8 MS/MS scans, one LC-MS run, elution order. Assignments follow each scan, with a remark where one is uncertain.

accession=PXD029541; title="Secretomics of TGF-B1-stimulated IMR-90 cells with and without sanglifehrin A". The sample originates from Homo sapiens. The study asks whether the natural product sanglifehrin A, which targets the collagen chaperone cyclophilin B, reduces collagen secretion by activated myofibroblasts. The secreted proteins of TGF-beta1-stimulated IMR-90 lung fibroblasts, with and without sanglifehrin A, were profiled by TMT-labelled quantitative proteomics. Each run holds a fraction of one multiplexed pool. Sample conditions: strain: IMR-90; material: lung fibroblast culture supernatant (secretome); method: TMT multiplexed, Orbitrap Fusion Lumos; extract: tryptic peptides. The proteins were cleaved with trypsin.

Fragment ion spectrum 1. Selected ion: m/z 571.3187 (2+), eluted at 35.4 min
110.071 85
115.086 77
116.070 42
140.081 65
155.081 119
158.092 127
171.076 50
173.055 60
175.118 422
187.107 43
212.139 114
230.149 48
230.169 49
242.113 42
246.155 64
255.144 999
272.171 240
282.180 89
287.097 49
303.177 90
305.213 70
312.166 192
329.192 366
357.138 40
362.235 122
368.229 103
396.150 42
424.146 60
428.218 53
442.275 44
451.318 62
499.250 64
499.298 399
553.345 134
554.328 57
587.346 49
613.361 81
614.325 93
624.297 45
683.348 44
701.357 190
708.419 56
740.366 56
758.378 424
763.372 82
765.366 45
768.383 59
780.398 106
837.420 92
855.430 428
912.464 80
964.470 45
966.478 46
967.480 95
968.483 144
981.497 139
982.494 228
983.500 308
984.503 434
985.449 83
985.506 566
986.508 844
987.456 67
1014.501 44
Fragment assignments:
mz,ion
158.092,y1-NH3
175.118,y1
242.113,internal-SGP
255.144,y2-NH3
272.171,y2
305.213,cleaved tag
312.166,y3-NH3
329.192,y3
362.235,b1
613.361,b4
683.348,y7
763.372,y8-NH3
780.398,y8
Likeliest peptide: [TMTpro]-GPPGP[Oxidation]SGPR, 40%; else [TMTpro]-GPP[Oxidation]GPSGPR, 35%

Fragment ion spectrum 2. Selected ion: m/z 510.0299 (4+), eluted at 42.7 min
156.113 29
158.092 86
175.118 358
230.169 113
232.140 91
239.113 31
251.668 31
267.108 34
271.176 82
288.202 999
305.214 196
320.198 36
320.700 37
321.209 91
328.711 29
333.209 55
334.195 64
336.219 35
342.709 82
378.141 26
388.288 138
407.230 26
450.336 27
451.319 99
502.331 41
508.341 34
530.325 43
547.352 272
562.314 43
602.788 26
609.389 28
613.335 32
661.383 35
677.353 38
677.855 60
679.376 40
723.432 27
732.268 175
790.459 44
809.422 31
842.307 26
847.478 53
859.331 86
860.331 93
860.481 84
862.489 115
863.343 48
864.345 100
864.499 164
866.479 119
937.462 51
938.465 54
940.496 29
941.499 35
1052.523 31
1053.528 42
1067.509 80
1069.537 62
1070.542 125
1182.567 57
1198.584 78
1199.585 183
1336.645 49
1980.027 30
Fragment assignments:
mz,ion
158.092,y1-NH3
175.118,y1
271.176,y2-NH3
288.202,y2
305.214,cleaved tag
334.195,b3-NH3 2+
342.709,b3 2+
407.230,b4 2+
530.325,b2-NH3
547.352,b2
677.353,y8 2+
677.855,y8 2+ isotope
679.376,internal-MK[TMTpro]D
1053.528,b6-H2O
Likeliest peptide: [TMTpro]-KNHEEEMK[TMTpro]DLR, 50%; else K[TMTpro]NHEEEMK[TMTpro]DLR, 30%

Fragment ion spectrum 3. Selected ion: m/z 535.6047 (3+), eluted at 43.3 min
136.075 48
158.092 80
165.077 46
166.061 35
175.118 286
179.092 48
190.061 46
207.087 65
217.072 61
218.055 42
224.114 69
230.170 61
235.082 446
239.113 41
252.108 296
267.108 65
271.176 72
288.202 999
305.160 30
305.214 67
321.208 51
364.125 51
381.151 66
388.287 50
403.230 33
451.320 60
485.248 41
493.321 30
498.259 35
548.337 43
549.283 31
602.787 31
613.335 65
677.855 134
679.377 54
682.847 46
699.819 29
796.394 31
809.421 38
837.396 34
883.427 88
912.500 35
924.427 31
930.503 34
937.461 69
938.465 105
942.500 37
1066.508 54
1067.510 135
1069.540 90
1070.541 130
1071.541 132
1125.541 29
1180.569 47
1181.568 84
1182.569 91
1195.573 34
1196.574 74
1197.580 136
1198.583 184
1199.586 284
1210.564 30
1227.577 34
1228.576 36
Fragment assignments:
mz,ion
158.092,y1-NH3
175.118,y1
224.114,a2
235.082,b2-NH3
239.113,internal-HE-CO
252.108,b2
267.108,internal-HE
271.176,y2-NH3
288.202,y2
305.214,cleaved tag
364.125,b3-NH3
381.151,b3
403.230,y3
548.337,internal-K[TMTpro]D
679.377,internal-MK[TMTpro]D
Likeliest peptide: NHEEEMK[TMTpro]DLR, 99%
Precursor mass error: -1.6 ppm
Stretches of unproven order: N1-H2, E4-K7

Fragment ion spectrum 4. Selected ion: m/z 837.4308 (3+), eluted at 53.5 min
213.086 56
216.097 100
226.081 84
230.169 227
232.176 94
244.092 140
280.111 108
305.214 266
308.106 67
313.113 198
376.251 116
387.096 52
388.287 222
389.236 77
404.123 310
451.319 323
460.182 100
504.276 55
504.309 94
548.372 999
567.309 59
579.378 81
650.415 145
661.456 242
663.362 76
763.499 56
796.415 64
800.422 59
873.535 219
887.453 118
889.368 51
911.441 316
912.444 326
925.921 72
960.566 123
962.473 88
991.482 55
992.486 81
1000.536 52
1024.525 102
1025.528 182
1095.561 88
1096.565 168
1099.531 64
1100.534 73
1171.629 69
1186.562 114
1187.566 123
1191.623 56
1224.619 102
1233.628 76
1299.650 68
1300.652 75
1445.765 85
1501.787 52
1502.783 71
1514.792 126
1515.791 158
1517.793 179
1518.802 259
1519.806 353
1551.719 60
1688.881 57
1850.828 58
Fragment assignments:
mz,ion
216.097,a2
226.081,b2-H2O
244.092,b2
305.214,cleaved tag
387.096,b3-NH3
404.123,b3
451.319,y1
548.372,y2
661.456,y3
663.362,internal-K[TMTpro]DD
800.422,internal-HK[TMTpro]DD
873.535,y5
960.566,y6
Likeliest peptide: NEC[Carbamidomethyl]FLSHK[TMTpro]DDSPDLPK[TMTpro], 90%
Precursor mass error: -2.5 ppm
Stretches of unproven order: N1-E2, F4-D10, P12-D13

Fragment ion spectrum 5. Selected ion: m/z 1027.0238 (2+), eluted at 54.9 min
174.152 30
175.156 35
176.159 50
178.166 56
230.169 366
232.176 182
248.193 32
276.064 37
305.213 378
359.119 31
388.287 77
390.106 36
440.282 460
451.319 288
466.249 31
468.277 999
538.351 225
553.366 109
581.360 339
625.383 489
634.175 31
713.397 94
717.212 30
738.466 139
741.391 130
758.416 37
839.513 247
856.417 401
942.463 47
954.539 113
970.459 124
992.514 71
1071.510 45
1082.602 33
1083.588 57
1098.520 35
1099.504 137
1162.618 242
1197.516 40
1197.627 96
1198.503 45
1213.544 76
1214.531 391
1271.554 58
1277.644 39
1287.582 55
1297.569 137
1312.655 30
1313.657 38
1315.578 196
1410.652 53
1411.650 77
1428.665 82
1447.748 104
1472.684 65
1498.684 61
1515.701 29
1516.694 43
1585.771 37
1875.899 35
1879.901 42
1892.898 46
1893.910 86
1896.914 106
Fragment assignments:
mz,ion
276.064,internal-C[Carbamidomethyl]D
305.213,cleaved tag
359.119,internal-DNQ[Deamidated]
390.106,internal-C[Carbamidomethyl]DN
440.282,a1
451.319,y1
468.277,b1
538.351,y2
553.366,a2
581.360,b2
625.383,y3
713.397,a3
738.466,y4
741.391,b3
839.513,y5
856.417,b4
942.463,a5
954.539,y6
970.459,b5
1071.510,a6
1083.588,y7
1099.504,b6
1197.627,y8
1214.531,b7
1287.582,a8
1297.569,b8-H2O
1312.655,y9
1313.657,y9 isotope
1315.578,b8
1410.652,b9-H2O
1411.650,b9-H2O isotope
1428.665,b9
1472.684,y10
1515.701,b10
1516.694,b10 isotope
1585.771,y11
Likeliest peptide: [TMTpro]-YIC[Carbamidomethyl]DNQ[Deamidated]DTISSK[TMTpro], 98%
Precursor mass error: -0.0 ppm
Stretches of unproven order: none

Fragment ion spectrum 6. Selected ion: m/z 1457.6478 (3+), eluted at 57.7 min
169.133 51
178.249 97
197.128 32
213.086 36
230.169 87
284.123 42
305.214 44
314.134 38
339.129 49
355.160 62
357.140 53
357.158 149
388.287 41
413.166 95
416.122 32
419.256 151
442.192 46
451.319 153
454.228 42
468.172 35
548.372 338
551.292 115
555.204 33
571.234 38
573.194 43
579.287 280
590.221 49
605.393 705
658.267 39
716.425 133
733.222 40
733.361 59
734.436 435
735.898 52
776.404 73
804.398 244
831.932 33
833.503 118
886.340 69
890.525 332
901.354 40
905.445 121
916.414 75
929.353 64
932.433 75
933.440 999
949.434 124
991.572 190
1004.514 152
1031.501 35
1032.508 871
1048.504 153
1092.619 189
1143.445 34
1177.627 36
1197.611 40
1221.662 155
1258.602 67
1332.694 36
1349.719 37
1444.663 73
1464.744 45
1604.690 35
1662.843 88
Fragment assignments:
mz,ion
169.133,internal-VP-CO
197.128,internal-VP
213.086,internal-PD
284.123,internal-PEG
305.214,cleaved tag
314.134,internal-ESP
355.160,internal-PGAE
357.140,internal-PDGS
357.158,internal-VC[Carbamidomethyl]P
413.166,internal-PEGE
419.256,b1
442.192,internal-PTDQ
451.319,y1
454.228,internal-PGAEV
548.372,y2
551.292,a2
571.234,internal-PTDQE
573.194,internal-PEGEC[Carbamidomethyl]
579.287,b2
605.393,y3
716.425,y4-H2O
733.222,internal-PEGEC[Carbamidomethyl]C[Carbamidomethyl]
733.361,b4
734.436,y4
776.404,a5
804.398,b5
831.932,y13 2+
833.503,y5
890.525,y6
905.445,a6
916.414,b6-NH3
933.440,b6
991.572,y7
1004.514,a7
1032.508,b7
1092.619,y8
1221.662,y9
1258.602,b9
1332.694,y10-NH3
1349.719,y10
1444.663,b11
1464.744,y11
1604.690,b12
1662.843,y13
Likeliest peptide: [TMTpro]-NC[Carbamidomethyl]PGAEVPEGEC[Carbamidomethyl]C[Carbamidomethyl]P[Oxidation]VC[Carbamidomethyl]PDGSESPTDQETTGVEGPK[TMTpro], 35%; else [TMTpro]-NC[Carbamidomethyl]PGAEVPEGEC[Carbamidomethyl]C[Carbamidomethyl]PVC[Carbamidomethyl]P[Oxidation]DGSESPTDQETTGVEGPK[TMTpro], 35%

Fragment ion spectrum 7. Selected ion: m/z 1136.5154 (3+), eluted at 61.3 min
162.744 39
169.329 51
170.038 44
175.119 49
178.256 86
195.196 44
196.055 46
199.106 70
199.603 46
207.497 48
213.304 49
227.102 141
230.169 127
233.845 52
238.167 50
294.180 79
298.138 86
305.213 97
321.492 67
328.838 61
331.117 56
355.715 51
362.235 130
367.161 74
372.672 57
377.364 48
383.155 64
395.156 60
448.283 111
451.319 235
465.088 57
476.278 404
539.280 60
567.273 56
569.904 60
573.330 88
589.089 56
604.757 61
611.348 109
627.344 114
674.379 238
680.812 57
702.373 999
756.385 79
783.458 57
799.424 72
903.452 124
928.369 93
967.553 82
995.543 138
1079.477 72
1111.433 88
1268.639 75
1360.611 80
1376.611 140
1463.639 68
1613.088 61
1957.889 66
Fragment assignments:
mz,ion
199.106,internal-PE-CO
227.102,internal-PE
294.180,internal-PPV
305.213,cleaved tag
362.235,b1
448.283,a2
451.319,y1
476.278,b2
567.273,internal-PPVSGE
573.330,b3
611.348,y2
674.379,a4
702.373,b4
799.424,b5
903.452,y4
967.553,a7
995.543,b7
1268.639,b10
1376.611,y8
1463.639,y9
Likeliest peptide: [TMTpro]-GNPEPPVSGEMDDNSLSP[Oxidation]EAC[Carbamidomethyl]YEC[Carbamidomethyl]K[TMTpro] at M+1, 75%; else [TMTpro]-GNPEPPVSGEM[Oxidation]DDNSLSPEAC[Carbamidomethyl]YEC[Carbamidomethyl]K[TMTpro] at M+1, 25%

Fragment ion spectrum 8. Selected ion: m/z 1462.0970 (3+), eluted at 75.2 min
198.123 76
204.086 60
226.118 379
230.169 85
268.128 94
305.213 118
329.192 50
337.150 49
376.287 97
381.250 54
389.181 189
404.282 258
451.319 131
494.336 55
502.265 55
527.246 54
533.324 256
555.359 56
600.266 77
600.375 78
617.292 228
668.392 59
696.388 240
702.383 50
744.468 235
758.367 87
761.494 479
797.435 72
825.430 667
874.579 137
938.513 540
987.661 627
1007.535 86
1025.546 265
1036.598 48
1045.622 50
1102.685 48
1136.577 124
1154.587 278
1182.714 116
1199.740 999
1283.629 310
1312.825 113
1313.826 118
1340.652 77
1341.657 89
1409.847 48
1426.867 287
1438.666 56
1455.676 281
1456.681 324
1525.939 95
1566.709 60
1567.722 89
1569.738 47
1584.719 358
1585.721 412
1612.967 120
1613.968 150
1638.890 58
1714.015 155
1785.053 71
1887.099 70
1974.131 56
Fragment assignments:
mz,ion
198.123,internal-PQ-CO
226.118,internal-PQ
305.213,cleaved tag
376.287,a1
381.250,y4 2+
389.181,internal-PQY
404.282,b1
451.319,y1
494.336,y6 2+
502.265,internal-PQYL
533.324,b2
600.375,y8 2+
617.292,internal-PQYLD
668.392,a3
696.388,b3
744.468,y4-NH3
761.494,y4
797.435,a4
825.430,b4
874.579,y5
938.513,b5
987.661,y6
1007.535,b6-H2O
1025.546,b6
1102.685,y7
1136.577,b7-H2O
1154.587,b7
1182.714,y8-NH3
1199.740,y8
1283.629,b8
1312.825,y9
1313.826,y9 isotope
1340.652,b9
1341.657,b9 isotope
1409.847,y10-NH3
1426.867,y10
1455.676,b10
1456.681,b10 isotope
1525.939,y11
1566.709,b11-H2O
1567.722,b11-H2O isotope
1584.719,b11
1585.721,b11 isotope
1612.967,y12
1613.968,y12 isotope
1714.015,y13
1785.053,y14
Likeliest peptide: [TMTpro]-VEYELSEEGDEPQYLDLPSTATSVNIPDLLPGRK[TMTpro] at M+1, 99%
Stretches of unproven order: P12-T20, P31-R33